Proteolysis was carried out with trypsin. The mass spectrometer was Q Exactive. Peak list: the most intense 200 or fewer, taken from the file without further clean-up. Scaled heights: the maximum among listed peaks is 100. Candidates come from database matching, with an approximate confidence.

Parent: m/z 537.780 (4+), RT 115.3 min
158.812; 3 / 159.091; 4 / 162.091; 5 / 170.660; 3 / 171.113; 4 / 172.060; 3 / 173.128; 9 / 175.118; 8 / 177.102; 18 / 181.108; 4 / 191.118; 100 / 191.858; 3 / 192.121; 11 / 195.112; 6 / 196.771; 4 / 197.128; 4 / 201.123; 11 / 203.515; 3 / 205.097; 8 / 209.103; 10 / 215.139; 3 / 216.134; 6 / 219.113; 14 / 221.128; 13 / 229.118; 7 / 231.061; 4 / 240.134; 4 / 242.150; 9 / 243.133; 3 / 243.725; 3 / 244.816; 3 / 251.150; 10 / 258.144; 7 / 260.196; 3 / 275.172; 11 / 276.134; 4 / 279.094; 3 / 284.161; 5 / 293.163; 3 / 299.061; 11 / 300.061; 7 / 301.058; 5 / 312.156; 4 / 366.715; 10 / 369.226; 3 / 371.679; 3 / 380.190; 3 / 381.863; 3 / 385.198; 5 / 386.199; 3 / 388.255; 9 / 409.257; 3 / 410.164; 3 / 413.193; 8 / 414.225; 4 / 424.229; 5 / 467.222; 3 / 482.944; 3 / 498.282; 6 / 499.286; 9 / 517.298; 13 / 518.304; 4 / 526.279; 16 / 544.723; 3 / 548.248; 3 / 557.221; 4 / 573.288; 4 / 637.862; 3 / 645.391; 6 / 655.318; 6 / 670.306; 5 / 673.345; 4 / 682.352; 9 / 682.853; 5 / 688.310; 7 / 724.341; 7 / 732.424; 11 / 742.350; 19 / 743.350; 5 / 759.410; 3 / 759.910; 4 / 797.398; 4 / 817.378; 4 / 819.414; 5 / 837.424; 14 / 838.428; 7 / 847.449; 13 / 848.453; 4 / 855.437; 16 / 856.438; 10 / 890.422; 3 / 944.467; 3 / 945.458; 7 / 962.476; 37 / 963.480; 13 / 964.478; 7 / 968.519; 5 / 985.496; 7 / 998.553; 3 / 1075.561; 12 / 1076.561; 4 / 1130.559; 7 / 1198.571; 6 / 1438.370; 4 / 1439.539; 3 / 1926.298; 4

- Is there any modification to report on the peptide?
  No modification to report.

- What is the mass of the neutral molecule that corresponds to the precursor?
  The neutral mass is 2147.091 Da, from (m/z − 1.00728) × 4.

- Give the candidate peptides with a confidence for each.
  AFGFAHLESLLDDSKELQK (secure)

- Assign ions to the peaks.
  a2+ = 191.12; a2+ isotope = 192.12; b2+ = 219.11; y6+++ = 244.82; y2-NH3+ = 258.14; y2+ = 275.17; b3+ = 276.13; y6++ = 366.72; int HLE = 380.19; y3+ = 388.26; int GFAH = 413.19; y7++ = 424.23; int HLES = 467.22; y4-H2O+ = 499.29; y4+ = 517.30; y4+ isotope = 518.30; y5+ = 645.39; y6+ = 732.42; y13++ = 759.41; y13++ isotope = 759.91; y14-NH3++ = 819.41; y7+ = 847.45; y7+ isotope = 848.45; y8-H2O+ = 944.47; y8-NH3+ = 945.46; y8+ = 962.48; y8+ isotope = 963.48; y8+ 2nd isotope = 964.48; y9+ = 1075.56; y9+ isotope = 1076.56